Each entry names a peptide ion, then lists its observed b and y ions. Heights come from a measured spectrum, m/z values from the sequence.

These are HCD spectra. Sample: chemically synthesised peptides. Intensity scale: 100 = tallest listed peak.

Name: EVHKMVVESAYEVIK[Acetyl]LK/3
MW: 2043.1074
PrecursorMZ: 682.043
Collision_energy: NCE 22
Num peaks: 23
147.11 30 y1
229.12 7 b2
260.20 15 y2
412.23 5 b7 2+
430.30 31 y3
467.78 32 y7 2+
476.75 18 b8 2+
520.27 21 b9 2+
543.39 46 y4
555.78 78 b10 2+
637.32 53 b11 2+
642.45 57 y5
701.84 63 b12 2+
751.37 45 b13 2+
771.50 77 y6
807.91 20 b14 2+
823.45 16 b7
892.97 31 b15 2+
934.56 100 y7
949.51 26 b16 2+
952.49 21 b8
1110.56 19 b10
1221.67 9 y10

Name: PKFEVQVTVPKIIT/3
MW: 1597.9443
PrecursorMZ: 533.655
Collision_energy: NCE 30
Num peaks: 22
120.07 43 y1
226.15 90 b2
233.15 7 y2
286.19 16 y5 2+
301.17 5 b5 2+
365.20 18 b6 2+
373.22 10 b3
414.73 8 b7 2+
465.26 8 b8 2+
502.27 8 b4
571.38 100 y5
601.33 17 b5
627.37 4 b11 2+
670.45 19 y6
683.91 25 b12 2+
729.39 29 b6
740.45 7 b13 2+
771.50 21 y7
828.46 15 b7
870.57 7 y8
929.51 10 b8
1028.58 13 b9

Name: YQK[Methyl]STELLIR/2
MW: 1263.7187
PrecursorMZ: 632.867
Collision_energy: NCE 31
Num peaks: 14
175.12 31 y1
288.20 5 y2
292.13 22 b2
487.31 91 y8 2+
514.37 17 y4
521.27 5 b4
551.33 45 y9 2+
622.32 6 b5
744.46 16 y6
751.36 6 b6
831.49 97 y7
864.45 17 b7
973.60 100 y8
977.53 21 b8

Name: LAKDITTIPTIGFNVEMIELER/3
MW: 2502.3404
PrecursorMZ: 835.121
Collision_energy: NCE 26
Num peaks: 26
175.12 8 y1
304.16 7 y2
417.25 7 y3
428.25 4 b4
527.81 4 b10 2+
541.33 8 b5
546.29 23 y4
642.38 8 b6
659.37 24 y5
743.43 22 b7
790.41 34 y6
792.95 10 b15 2+
824.42 100 y14 2+
856.51 83 b8
880.97 5 y15 2+
919.46 79 y7
1018.52 34 y8
1054.61 12 b10
1132.57 41 y9
1167.70 8 b11
1224.72 9 b12
1279.64 20 y10
1336.66 55 y11
1449.74 7 y12
1550.79 5 y13
1647.84 12 y14

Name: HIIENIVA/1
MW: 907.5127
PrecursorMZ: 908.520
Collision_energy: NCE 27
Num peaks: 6
251.15 37 b2
364.23 33 b3
493.28 22 b4
607.32 46 b5
720.40 100 b6
819.47 56 b7

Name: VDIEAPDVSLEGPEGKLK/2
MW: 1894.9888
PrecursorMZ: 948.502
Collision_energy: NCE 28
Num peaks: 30
147.11 3 y1
215.10 7 b2
260.20 5 y2
328.19 16 b3
388.29 1 y3
445.31 7 y4
457.23 24 b4
528.27 30 b5
578.83 2 y11 2+
625.32 3 b6
671.41 6 y6
684.87 50 y13 2+
720.39 37 y14 2+
728.43 28 y7
740.35 4 b7
784.91 14 y15 2+
839.41 8 b8
841.45 28 y16 2+
857.47 13 y8
898.97 6 y17 2+
926.45 3 b9
970.56 9 y9
1039.53 2 b10
1057.59 29 y10
1156.66 12 y11
1168.57 3 b11
1271.68 5 y12
1368.74 100 y13
1439.77 14 y14
1568.82 5 y15

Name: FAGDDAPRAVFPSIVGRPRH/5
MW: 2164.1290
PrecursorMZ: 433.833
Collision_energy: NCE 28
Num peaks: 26
156.08 12 y1
219.11 29 b2
276.13 3 b3
311.68 7 y5 2+
312.18 3 y2
340.20 29 y9 3+
361.21 35 y6 2+
391.16 4 b4
409.23 5 y3
415.69 4 b8 2+
417.76 38 y7 2+
451.21 26 b9 2+
461.27 76 y8 2+
500.75 8 b10 2+
506.19 7 b5
509.80 100 y9 2+
530.31 11 y14 3+
553.99 8 y15 3+
583.33 4 y10 2+
592.33 16 y16 3+
622.35 1 y5
630.67 5 y17 3+
649.68 13 y18 3+
901.42 8 b9
1000.48 12 b10
1147.55 2 b11

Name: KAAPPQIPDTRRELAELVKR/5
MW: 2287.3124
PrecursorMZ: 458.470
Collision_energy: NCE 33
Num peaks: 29
175.12 22 y1
200.14 2 b2
233.14 4 b5 2+
258.19 3 y4 2+
271.18 20 b3
297.17 3 b6 2+
303.21 7 y2
368.23 23 b4
402.28 5 y3
457.61 90 y11 3+
465.28 8 b5
495.95 3 y12 3+
515.37 3 y4
528.31 100 y13 3+
557.34 1 y9 2+
566.00 33 y14 3+
591.99 2 b16 3+
593.34 14 b6
608.69 20 y15 3+
629.69 9 b17 3+
641.04 40 y16 3+
644.41 2 y5
673.39 8 y17 3+
685.91 3 y11 2+
705.41 3 b19 3+
706.42 1 b7
715.45 1 y6
791.95 3 y13 2+
828.53 1 y7

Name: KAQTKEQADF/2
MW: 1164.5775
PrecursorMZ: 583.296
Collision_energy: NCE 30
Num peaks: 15
166.09 15 y1
200.14 11 b2
281.11 15 y2
328.20 8 b3
429.25 13 b4
443.24 17 b8 2+
500.76 100 b9 2+
557.34 6 b5
686.38 5 b6
737.35 6 y6
814.44 8 b7
838.39 12 y7
885.48 9 b8
966.45 9 y8
1037.49 21 y9

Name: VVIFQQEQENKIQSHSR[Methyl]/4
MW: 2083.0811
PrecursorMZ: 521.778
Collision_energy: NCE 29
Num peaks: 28
189.13 6 y1
199.14 100 b2
207.12 2 y3 2+
250.63 3 y4 2+
276.17 7 y2
312.23 15 b3
314.66 4 y5 2+
371.20 7 y6 2+
413.23 9 y3
414.22 4 y10 3+
435.25 7 y7 2+
459.30 3 b4
492.27 19 y8 2+
499.92 5 y12 3+
500.26 37 y4
542.60 25 y13 3+
556.79 21 y9 2+
591.63 87 y14 3+
620.82 35 y10 2+
628.32 43 y5
629.32 64 y15 3+
662.34 5 y16 3+
685.34 59 y11 2+
749.37 93 y12 2+
813.40 74 y13 2+
886.94 57 y14 2+
983.54 4 y8
1112.58 3 y9